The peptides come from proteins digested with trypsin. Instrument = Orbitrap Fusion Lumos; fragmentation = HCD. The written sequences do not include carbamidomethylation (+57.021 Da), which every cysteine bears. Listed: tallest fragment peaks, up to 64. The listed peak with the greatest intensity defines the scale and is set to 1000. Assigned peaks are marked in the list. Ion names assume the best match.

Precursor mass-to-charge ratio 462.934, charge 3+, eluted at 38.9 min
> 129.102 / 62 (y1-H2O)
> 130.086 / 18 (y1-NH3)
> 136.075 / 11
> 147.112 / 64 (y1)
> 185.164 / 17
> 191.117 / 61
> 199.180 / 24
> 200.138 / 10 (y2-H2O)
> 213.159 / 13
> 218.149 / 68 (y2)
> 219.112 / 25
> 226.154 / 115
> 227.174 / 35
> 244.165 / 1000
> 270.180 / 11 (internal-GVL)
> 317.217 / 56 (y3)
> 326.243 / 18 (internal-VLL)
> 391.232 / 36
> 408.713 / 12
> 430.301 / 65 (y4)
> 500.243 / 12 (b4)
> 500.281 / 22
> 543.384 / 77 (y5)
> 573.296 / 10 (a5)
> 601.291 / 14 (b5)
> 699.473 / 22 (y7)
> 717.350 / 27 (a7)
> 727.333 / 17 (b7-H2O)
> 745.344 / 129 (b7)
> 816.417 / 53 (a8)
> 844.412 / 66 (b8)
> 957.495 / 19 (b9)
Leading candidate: LDRDTSGVLLVAK
Conf.: very strong
Other candidates: none in contention
Chemical formula: C60H107N17O20
Calculated mass: 1385.7878 Da
Order not shown by the fragments: L1-D4